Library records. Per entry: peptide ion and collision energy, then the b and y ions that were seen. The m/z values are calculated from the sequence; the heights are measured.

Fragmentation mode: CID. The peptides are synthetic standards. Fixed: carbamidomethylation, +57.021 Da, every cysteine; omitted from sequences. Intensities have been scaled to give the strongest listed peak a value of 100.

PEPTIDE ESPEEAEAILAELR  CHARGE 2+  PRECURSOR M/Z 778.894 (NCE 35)
[
	288.203 <7> (y2)
	417.246 <12> (y3)
	488.283 <27> (y4)
	572.220 <2> (b5)
	601.367 <35> (y5)
	643.257 <5> (b6)
	670.856 <100> (y12²⁺)
	714.451 <20> (y6)
	785.488 <13> (y7)
	843.337 <5> (b8)
	914.531 <19> (y8)
	956.421 <12> (b9)
	985.568 <13> (y9)
	1069.505 <13> (b10)
	1114.610 <5> (y10)
	1140.542 <8> (b11)
	1269.584 <3> (b12)
	1340.706 <1> (y12)
	1382.669 <2> (b13)
]

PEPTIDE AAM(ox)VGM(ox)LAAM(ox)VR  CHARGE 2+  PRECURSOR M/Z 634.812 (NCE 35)
[
	274.187 <23> (y2)
	290.117 <14> (b3)
	389.185 <15> (b4)
	412.212 <3> (y7²⁺)
	421.223 <31> (y3)
	440.723 <11> (y8²⁺)
	446.207 <11> (b5)
	490.257 <5> (y9²⁺)
	492.260 <75> (y4)
	563.297 <100> (y5)
	593.242 <22> (b6)
	599.293 <24> (y11²⁺)
	676.381 <30> (y6)
	706.326 <34> (b7)
	777.363 <51> (b8)
	823.416 <25> (y7)
	848.400 <23> (b9)
	880.438 <77> (y8)
	979.506 <37> (y9)
	995.436 <29> (b10)
	1094.504 <32> (b11)
	1126.542 <1> (y10)
]

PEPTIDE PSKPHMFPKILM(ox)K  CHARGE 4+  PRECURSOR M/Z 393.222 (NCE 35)
[
	147.113 <6> (y1)
	157.097 <3> (b3²⁺)
	185.092 <6> (b2)
	226.785 <9> (b6³⁺)
	260.662 <45> (y4²⁺)
	274.153 <15> (b5²⁺)
	294.148 <15> (y2)
	313.187 <3> (b3)
	339.673 <12> (b6²⁺)
	350.857 <24> (b9³⁺)
	373.236 <55> (y6²⁺)
	387.549 <6> (y9³⁺)
	407.232 <52> (y3)
	413.207 <24> (b7²⁺)
	419.900 <9> (y10³⁺)
	426.246 <9> (b11³⁺)
	446.770 <6> (y7²⁺)
	461.734 <30> (b8²⁺)
	462.598 <18> (y11³⁺)
	475.258 <12> (b12³⁺)
	491.609 <100> (y12³⁺)
	512.290 <15> (y8²⁺)
	520.316 <33> (y4)
	525.781 <70> (b9²⁺)
	547.299 <3> (b5)
	580.820 <6> (y9²⁺)
	582.323 <6> (b10²⁺)
	629.346 <58> (y10²⁺)
	678.339 <3> (b6)
	745.464 <6> (y6)
	825.408 <12> (b7)
]

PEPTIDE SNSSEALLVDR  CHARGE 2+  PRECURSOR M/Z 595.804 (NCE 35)
[
	175.119 <4> (y1)
	202.082 <15> (b2)
	289.114 <8> (b3)
	290.146 <47> (y2)
	376.146 <3> (b4)
	389.214 <78> (y3)
	451.751 <4> (y8²⁺)
	495.267 <6> (y9²⁺)
	502.298 <100> (y4)
	505.189 <12> (b5)
	552.288 <2> (y10²⁺)
	576.226 <12> (b6)
	615.382 <56> (y5)
	686.420 <67> (y6)
	689.310 <26> (b7)
	802.394 <33> (b8)
	815.462 <36> (y7)
	901.463 <31> (b9)
	902.494 <47> (y8)
	989.526 <57> (y9)
	1016.490 <6> (b10)
]

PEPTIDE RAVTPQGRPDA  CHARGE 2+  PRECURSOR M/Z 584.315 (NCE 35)
[
	228.146 <1> (b2)
	302.135 <4> (y3)
	327.214 <1> (b3)
	428.262 <7> (b4)
	433.751 <26> (b8²⁺)
	506.265 <4> (y10²⁺)
	515.257 <1> (y5)
	525.314 <2> (b5)
	539.791 <100> (b10²⁺)
	653.373 <6> (b6)
	710.394 <4> (b7)
	740.369 <5> (y7)
	841.416 <4> (y8)
	866.495 <1> (b8)
	1011.522 <6> (y10)
]

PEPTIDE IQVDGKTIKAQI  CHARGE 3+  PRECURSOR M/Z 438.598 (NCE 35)
[
	132.102 <2> (y1)
	242.150 <29> (b2)
	321.184 <2> (b6²⁺)
	337.216 <6> (y6²⁺)
	341.218 <4> (b3)
	371.708 <2> (b7²⁺)
	401.263 <13> (y7²⁺)
	428.250 <2> (b8²⁺)
	429.774 <35> (y8²⁺)
	456.245 <18> (b4)
	459.293 <7> (y4)
	487.287 <10> (y9²⁺)
	492.298 <2> (b9²⁺)
	513.267 <4> (b5)
	527.816 <36> (b10²⁺)
	536.822 <100> (y10²⁺)
	572.377 <9> (y5)
	591.846 <54> (b11²⁺)
	600.851 <41> (y11²⁺)
	641.362 <5> (b6)
	673.424 <10> (y6)
	742.409 <1> (b7)
]

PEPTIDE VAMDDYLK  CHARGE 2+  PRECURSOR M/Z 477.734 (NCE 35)
[
	147.113 <1> (y1)
	171.113 <19> (b2)
	260.197 <2> (y2)
	302.153 <2> (b3)
	392.681 <10> (y6²⁺)
	417.180 <3> (b4)
	423.260 <2> (y3)
	428.199 <2> (y7²⁺)
	532.207 <1> (b5)
	538.287 <3> (y4)
	653.314 <14> (y5)
	784.355 <100> (y6)
	808.355 <3> (b7)
	855.392 <16> (y7)
]

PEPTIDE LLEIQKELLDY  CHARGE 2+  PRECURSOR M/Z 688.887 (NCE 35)
[
	227.175 <9> (b2)
	297.108 <32> (y2)
	356.218 <16> (b3)
	410.192 <9> (y3)
	469.302 <10> (b4)
	484.295 <10> (b8²⁺)
	523.276 <4> (y4)
	540.837 <8> (b9²⁺)
	575.803 <4> (y9²⁺)
	597.361 <13> (b5)
	598.350 <100> (b10²⁺)
	632.345 <2> (y10²⁺)
	652.319 <5> (y5)
	725.456 <6> (b6)
	780.414 <17> (y6)
	854.498 <11> (b7)
	908.472 <20> (y7)
	967.582 <36> (b8)
	1021.556 <16> (y8)
	1080.666 <66> (b9)
	1150.599 <18> (y9)
	1195.693 <12> (b10)
]

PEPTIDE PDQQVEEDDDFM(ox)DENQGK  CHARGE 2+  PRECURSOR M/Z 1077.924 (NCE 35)
[
	332.193 <4> (y3)
	341.146 <17> (b3)
	446.236 <23> (y4)
	469.204 <36> (b4)
	550.222 <10> (y9²⁺)
	568.273 <45> (b5)
	575.278 <33> (y5)
	690.305 <37> (y6)
	697.315 <27> (b6)
	729.770 <2> (y12²⁺)
	794.291 <1> (y13²⁺)
	826.358 <28> (b7)
	837.341 <33> (y7)
	907.855 <3> (y15²⁺)
	941.385 <50> (b8)
	971.884 <23> (y16²⁺)
	984.409 <74> (y8)
	1029.397 <2> (y17²⁺)
	1056.412 <41> (b9)
	1099.436 <53> (y9)
	1171.439 <55> (b10)
	1214.463 <71> (y10)
	1318.507 <15> (b11)
	1329.490 <78> (y11)
	1458.533 <72> (y12)
	1465.542 <9> (b12)
	1580.569 <31> (b13)
	1587.575 <100> (y13)
	1686.644 <40> (y14)
	1709.612 <11> (b14)
	1814.702 <6> (y15)
	1823.655 <6> (b15)
	1951.713 <7> (b16)
]